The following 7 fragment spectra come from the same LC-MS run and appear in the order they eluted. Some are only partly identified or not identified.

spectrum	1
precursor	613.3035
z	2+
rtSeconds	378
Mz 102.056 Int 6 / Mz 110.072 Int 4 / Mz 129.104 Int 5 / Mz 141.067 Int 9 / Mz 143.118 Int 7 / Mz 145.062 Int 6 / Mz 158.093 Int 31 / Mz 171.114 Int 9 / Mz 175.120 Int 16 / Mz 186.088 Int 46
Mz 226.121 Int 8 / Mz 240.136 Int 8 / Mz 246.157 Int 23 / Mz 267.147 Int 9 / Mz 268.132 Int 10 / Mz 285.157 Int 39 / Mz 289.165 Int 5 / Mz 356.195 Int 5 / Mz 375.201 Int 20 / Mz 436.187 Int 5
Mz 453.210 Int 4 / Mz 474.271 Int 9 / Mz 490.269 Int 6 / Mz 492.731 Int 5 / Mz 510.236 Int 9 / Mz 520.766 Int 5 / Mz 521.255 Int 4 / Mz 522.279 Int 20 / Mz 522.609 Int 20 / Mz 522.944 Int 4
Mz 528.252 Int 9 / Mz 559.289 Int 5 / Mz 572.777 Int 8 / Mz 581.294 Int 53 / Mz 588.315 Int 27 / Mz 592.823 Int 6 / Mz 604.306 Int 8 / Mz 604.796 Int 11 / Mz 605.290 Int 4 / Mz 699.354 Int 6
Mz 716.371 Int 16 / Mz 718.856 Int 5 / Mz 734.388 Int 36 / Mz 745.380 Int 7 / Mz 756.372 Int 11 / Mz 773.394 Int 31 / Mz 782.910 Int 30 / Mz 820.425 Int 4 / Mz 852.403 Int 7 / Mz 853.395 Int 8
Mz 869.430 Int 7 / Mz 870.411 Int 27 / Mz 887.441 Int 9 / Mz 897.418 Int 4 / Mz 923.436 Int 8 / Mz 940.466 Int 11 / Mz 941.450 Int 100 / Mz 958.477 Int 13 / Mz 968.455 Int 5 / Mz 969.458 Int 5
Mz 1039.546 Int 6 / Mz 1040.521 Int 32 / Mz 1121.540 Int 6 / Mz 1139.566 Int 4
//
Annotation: 175.12 -> y1+, 246.16 -> y2+, 375.20 -> y3+, 474.27 -> y4+, 588.32 -> y5+, 716.37 -> y6+, 773.39 -> y7+, 870.41 -> y8+, 941.45 -> y9+, 1040.52 -> y10+, 520.77 -> y10++, 186.09 -> b2+, 285.16 -> b3+, 356.20 -> b4+, 453.21 -> b5+, 510.24 -> b6+, 699.35 -> y6-NH3+, 756.37 -> y7-NH3+, 852.40 -> y8-H2O+, 853.40 -> y8-NH3+, 923.44 -> y9-H2O+, 267.15 -> b3-H2O+, 268.13 -> b3-NH3+, 436.19 -> b5-NH3+, 158.09 -> a2+, 604.31 -> precursor-H2O++, 604.80 -> precursor-NH3++, 143.12 -> internal AV-CO, 171.11 -> internal AV, 102.06 -> imm E
Best match: NAVAN(-17.03)GQNVEAR
Posterior probability: 75%

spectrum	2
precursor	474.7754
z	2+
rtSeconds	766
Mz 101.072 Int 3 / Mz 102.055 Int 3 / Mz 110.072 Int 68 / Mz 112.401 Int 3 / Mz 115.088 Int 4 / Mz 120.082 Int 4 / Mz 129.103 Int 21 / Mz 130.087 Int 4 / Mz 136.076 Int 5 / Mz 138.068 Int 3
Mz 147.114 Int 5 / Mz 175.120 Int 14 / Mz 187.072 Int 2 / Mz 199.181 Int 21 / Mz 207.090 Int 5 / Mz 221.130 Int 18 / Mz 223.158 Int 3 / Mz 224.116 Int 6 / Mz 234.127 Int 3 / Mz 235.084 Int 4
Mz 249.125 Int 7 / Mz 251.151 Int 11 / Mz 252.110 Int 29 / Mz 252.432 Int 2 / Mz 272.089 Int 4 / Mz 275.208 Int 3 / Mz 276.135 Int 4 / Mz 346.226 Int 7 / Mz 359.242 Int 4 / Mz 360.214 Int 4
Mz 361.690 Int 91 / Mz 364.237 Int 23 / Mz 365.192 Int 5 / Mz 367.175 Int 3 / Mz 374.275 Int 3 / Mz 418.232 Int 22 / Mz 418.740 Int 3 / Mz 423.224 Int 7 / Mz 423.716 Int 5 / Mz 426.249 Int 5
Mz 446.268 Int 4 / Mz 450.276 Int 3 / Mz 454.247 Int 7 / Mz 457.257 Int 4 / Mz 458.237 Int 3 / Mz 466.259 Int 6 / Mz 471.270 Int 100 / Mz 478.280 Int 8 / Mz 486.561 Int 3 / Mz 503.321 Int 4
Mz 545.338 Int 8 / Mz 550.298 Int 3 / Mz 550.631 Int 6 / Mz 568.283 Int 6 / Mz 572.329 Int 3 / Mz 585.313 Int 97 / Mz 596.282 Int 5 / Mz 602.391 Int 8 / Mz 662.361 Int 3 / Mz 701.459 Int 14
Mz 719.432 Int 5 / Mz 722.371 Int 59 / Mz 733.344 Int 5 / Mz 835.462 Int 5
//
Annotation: 175.12 -> y1+, 471.27 -> y4+, 585.31 -> y5+, 722.37 -> y6+, 361.69 -> y6++, 835.46 -> y7+, 418.23 -> y7++, 364.24 -> b3+, 478.28 -> b4+, 454.25 -> y4-NH3+, 568.28 -> y5-NH3+, 346.23 -> b3-H2O+, 199.18 -> a2+, 466.26 -> precursor-NH3++, 223.16 -> internal LH-CO, 224.12 -> internal HN-CO, 251.15 -> internal LH, 252.11 -> internal HN, 365.19 -> internal LHN, 101.07 -> imm Q, 110.07 -> imm H
Best match: LLHNPQAR
Posterior probability: 99%
Source protein: Control of competence regulator ComK, YlbF/YmcA (DEACI_0469, A0A8S0X373)
Peptide ends: one end was not made by the enzyme

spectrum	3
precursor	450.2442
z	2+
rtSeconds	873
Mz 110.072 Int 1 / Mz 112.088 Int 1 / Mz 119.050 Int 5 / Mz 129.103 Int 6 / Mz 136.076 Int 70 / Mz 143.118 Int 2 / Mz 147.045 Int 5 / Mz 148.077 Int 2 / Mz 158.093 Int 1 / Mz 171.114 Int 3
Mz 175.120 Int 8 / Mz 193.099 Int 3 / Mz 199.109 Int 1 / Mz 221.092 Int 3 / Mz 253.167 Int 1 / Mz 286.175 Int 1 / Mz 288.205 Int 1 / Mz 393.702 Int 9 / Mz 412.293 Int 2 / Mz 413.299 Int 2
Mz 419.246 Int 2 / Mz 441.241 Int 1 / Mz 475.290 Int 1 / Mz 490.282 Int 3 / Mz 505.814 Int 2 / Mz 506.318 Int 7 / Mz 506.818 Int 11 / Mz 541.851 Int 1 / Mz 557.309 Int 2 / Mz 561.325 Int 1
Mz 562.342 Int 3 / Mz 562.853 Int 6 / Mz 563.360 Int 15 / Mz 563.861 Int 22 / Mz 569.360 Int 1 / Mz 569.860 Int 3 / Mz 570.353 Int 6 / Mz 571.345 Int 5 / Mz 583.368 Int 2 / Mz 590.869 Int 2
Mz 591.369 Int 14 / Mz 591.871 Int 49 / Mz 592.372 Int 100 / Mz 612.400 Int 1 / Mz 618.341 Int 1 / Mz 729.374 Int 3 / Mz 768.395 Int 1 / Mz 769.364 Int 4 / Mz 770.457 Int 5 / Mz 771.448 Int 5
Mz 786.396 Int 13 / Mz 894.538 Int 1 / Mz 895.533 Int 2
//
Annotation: 175.12 -> y1+, 288.21 -> y2+, 419.25 -> y3+, 490.28 -> y4+, 561.33 -> y5+, 618.34 -> y6+, 729.37 -> y7+, 786.40 -> y8+, 393.70 -> y8++, 171.11 -> b2+, 158.09 -> y1-NH3+, 769.36 -> y8-NH3+, 143.12 -> a2+, 441.24 -> precursor-H2O++, 112.09 -> imm R-NH3
Best match: IGE(-18.01)GAAMIR
Posterior probability: 40%

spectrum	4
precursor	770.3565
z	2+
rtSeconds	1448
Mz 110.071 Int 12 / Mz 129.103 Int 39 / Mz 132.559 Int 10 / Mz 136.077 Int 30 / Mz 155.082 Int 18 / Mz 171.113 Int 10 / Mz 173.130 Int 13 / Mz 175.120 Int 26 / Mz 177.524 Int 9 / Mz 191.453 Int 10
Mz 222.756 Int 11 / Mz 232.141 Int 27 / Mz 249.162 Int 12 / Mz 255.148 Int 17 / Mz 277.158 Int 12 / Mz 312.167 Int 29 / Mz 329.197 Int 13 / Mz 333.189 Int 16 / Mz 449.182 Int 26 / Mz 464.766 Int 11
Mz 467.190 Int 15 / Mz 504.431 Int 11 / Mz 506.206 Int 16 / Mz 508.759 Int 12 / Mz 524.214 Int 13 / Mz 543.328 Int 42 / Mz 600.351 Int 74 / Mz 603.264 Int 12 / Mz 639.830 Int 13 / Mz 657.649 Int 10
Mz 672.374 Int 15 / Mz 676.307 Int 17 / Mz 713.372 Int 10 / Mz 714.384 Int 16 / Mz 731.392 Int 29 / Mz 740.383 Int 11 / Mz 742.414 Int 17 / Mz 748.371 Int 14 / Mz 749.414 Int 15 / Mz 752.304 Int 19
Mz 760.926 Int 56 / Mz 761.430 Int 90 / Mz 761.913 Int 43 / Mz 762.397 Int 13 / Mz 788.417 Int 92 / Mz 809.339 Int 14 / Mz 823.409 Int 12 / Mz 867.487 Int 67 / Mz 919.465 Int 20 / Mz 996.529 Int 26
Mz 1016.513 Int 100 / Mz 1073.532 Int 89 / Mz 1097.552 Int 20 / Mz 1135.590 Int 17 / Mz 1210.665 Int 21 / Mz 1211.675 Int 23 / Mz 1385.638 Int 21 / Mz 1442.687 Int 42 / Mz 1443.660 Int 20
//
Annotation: 175.12 -> y1+, 232.14 -> y2+, 333.19 -> y3+, 543.33 -> y5+, 600.35 -> y6+, 731.39 -> y7+, 788.42 -> y8+, 919.47 -> y9+, 1016.51 -> y10+, 508.76 -> y10++, 1073.53 -> y11+, 1385.64 -> y15+, 155.08 -> b2+, 467.19 -> b6+, 524.21 -> b7+, 752.30 -> b9+, 809.34 -> b10+, 713.37 -> y7-H2O+, 449.18 -> b6-H2O+, 506.21 -> b7-H2O+, 603.26 -> b8-H2O+
Best match: PGGDGT(-18.01)GPMGMGPLTGR
Posterior probability: 45%
Alternative assignments: PGGD(-18.01)GTGPMGMGPLTGR (45%)
Too few site-determining ions to place the modification firmly.

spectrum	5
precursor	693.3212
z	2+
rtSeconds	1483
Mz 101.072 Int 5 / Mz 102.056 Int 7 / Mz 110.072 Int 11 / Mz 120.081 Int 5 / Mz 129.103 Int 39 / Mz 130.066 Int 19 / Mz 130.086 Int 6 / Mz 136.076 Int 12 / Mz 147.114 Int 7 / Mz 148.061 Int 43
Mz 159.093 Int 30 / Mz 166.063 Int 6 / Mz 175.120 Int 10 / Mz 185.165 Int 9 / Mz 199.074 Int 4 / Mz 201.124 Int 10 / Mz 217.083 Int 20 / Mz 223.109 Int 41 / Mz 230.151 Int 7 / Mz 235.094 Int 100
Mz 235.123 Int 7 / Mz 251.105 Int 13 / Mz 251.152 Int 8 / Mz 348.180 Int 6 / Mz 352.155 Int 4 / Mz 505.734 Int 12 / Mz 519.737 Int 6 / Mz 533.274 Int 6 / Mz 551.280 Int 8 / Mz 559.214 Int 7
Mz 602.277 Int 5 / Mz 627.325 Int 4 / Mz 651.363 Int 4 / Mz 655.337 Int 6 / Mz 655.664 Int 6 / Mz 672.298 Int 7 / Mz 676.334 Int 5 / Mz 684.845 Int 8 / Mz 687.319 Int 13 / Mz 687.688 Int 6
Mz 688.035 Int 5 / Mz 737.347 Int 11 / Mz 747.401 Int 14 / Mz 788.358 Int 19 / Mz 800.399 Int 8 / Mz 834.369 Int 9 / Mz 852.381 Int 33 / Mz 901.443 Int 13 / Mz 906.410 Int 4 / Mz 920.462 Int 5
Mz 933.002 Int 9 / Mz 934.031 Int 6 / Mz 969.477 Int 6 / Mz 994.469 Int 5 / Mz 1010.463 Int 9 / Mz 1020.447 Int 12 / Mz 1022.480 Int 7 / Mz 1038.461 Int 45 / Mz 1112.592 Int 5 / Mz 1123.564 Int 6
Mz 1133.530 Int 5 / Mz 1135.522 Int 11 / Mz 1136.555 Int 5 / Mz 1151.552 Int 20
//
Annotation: 148.06 -> y1+, 235.09 -> y2+, 348.18 -> y3+, 1135.52 -> y10+, 251.11 -> b2+, 352.16 -> b3+, 551.28 -> b5+, 737.35 -> b7+, 852.38 -> b8+, 1038.46 -> b9+, 519.74 -> b9++, 1151.55 -> b10+, 217.08 -> y2-H2O+, 533.27 -> b5-H2O+, 834.37 -> b8-H2O+, 1020.45 -> b9-H2O+, 1133.53 -> b10-H2O+, 223.11 -> a2+, 1010.46 -> a9+, 201.12 -> internal LS, 230.15 -> internal TK, 102.06 -> imm E, 136.08 -> imm Y, 159.09 -> imm W
Best match: SYTKAGEDWLSE
Posterior probability: 99%
Source protein: Nucleoside diphosphate kinase (ndk, A0A8S0X3A2)
Peptide ends: one end was not made by the enzyme

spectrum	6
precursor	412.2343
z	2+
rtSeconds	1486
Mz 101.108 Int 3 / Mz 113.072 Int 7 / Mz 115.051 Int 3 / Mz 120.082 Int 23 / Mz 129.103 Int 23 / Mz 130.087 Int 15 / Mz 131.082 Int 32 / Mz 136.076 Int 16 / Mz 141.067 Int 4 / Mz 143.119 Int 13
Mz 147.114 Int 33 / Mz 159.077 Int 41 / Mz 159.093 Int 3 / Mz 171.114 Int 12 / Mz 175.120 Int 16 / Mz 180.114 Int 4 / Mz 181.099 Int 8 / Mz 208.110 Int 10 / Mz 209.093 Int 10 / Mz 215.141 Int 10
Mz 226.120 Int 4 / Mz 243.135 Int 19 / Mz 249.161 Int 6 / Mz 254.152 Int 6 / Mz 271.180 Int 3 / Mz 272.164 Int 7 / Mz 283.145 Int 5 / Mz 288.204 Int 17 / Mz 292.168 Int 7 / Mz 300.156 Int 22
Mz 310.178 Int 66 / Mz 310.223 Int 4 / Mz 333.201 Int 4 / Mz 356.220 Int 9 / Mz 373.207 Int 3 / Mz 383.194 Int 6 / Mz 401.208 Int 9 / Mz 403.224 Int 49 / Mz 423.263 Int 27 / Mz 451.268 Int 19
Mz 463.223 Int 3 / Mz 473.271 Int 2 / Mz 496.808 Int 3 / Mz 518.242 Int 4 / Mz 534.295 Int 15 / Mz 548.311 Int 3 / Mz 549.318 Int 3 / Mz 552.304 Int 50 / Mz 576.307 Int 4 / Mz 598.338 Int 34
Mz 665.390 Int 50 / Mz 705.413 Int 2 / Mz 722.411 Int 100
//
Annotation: 147.11 -> y1+, 310.18 -> y2+, 423.26 -> y3+, 552.30 -> y4+, 665.39 -> y5+, 333.20 -> y5++, 722.41 -> y6+, 159.08 -> b2+, 272.16 -> b3+, 401.21 -> b4+, 129.10 -> y1-H2O+, 130.09 -> y1-NH3+, 292.17 -> y2-H2O+, 534.30 -> y4-H2O+, 141.07 -> b2-H2O+, 254.15 -> b3-H2O+, 383.19 -> b4-H2O+, 131.08 -> a2+, 403.22 -> precursor-H2O++, 143.12 -> internal GL-CO, 171.11 -> internal GL, 215.14 -> internal LE-CO, 243.14 -> internal LE, 300.16 -> internal GLE, 356.22 -> internal LEI, 101.11 -> imm K, 136.08 -> imm Y
Best match: TGLEIYK
Posterior probability: 99%
Source protein: CO dehydrogenase/acetyl-CoA synthase delta subunit, TIM barrel (DEACI_1303, A0A8S0VXF1)
Peptide ends: one end was not made by the enzyme

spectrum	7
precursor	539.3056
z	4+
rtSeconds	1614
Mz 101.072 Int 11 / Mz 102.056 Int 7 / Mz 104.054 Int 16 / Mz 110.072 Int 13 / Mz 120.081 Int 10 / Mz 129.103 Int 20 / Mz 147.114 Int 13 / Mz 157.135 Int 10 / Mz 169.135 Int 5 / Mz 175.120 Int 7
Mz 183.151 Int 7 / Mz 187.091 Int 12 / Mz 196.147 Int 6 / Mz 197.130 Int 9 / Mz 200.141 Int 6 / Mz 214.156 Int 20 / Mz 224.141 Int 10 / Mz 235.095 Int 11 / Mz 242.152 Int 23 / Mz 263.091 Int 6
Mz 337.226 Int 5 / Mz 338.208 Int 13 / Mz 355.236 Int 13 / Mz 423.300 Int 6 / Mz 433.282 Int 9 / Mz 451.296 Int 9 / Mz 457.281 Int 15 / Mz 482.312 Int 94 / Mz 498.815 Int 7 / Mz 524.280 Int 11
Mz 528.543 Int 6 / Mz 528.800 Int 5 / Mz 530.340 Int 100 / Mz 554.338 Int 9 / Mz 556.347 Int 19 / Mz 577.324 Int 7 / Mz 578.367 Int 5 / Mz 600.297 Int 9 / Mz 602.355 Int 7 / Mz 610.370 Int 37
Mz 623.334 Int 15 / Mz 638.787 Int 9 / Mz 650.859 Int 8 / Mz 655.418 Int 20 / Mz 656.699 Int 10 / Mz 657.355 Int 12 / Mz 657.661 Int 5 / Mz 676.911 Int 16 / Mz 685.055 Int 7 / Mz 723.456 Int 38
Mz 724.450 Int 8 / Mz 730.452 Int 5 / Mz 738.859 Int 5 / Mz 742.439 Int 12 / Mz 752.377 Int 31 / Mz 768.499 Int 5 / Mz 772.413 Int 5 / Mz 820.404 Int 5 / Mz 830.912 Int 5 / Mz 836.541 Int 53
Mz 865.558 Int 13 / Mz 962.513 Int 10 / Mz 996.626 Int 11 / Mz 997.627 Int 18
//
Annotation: 147.11 -> y1+, 602.36 -> y5+, 730.45 -> y6+, 577.32 -> y10++, 650.86 -> y11++, 197.13 -> b2+, 129.10 -> y1-H2O+, 169.14 -> a2+, 101.07 -> imm Q, 110.07 -> imm H, 120.08 -> imm F
Best match: T(-18.01)LTSLIDKFNATHKDIQVK
Posterior probability: 20%
Alternative assignments: TLT(-18.01)SLIDKFNATHKDIQVK (10%); TLTS(-18.01)LIDKFNATHKDIQVK (5%)
Too few site-determining ions to place the modification firmly.

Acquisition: Taxonomy: Acididesulfobacillus acetoxydans. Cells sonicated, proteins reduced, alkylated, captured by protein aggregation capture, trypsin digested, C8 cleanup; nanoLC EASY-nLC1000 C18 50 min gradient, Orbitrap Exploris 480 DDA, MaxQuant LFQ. Sample conditions: strain: DSM 29876; material: cells; medium: anoxic basal medium with glycerol and yeast extract; time: mid-exponential phase; treatment: sulfate as electron acceptor (20 mM sulfate). Proteolytic enzyme: trypsin. Instrument used: Orbitrap Exploris 480. Fragmentation used: HCD.